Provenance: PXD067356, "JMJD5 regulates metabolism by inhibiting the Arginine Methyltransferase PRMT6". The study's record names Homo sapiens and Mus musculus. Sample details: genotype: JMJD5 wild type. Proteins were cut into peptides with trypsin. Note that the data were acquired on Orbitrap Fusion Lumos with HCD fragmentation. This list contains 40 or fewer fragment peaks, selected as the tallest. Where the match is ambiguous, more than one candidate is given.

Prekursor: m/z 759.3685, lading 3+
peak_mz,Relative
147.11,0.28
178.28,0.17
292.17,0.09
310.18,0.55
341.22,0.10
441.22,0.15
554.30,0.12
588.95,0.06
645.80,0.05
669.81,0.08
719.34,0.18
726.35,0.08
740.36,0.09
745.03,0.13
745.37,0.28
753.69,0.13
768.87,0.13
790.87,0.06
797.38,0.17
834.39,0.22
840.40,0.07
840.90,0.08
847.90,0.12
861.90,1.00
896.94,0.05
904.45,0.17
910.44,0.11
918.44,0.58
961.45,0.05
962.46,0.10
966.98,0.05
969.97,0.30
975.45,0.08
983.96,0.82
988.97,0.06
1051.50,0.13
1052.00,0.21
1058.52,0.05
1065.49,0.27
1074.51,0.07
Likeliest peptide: no peptide assigned
Measured neutral mass: 2275.084 Da